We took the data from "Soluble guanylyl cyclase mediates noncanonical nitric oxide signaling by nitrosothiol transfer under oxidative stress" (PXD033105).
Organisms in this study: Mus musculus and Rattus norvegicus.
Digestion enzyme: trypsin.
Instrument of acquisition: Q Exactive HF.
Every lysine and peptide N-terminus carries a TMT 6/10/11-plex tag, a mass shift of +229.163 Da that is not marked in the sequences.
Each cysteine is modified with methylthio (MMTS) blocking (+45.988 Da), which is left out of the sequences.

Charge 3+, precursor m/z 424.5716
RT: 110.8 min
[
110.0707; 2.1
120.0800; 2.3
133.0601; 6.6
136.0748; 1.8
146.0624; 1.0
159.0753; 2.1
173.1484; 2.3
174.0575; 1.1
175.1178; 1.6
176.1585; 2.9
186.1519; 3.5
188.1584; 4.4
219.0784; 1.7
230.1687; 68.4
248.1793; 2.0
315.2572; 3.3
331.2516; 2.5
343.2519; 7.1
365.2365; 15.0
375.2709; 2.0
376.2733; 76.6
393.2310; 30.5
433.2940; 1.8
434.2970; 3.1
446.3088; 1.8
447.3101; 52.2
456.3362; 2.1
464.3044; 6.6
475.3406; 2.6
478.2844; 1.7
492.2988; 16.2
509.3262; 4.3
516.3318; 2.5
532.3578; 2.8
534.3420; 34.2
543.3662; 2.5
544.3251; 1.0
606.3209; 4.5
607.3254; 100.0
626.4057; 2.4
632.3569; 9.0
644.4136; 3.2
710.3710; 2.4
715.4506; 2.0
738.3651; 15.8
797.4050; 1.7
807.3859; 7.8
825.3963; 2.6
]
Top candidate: YVDMSAK - firm, 99%
Calculated monoisotopic mass: 1270.6997 Da; Error: -5.3 ppm; Explained intensity: 83%
Fragment matches: [(136.0748, "Imm-Y"), (159.0753, "int(SA)"), (219.0784, "int(MS)"), (230.1687, "tag ion"), (365.2365, "a1"), (376.2733, "y1"), (393.2310, "b1"), (447.3101, "y2"), (464.3044, "a2"), (492.2988, "b2"), (516.3318, "y3-18"), (534.3420, "y3"), (607.3254, "b3"), (710.3710, "a4"), (738.3651, "b4"), (797.4050, "a5"), (807.3859, "b5-18"), (825.3963, "b5")]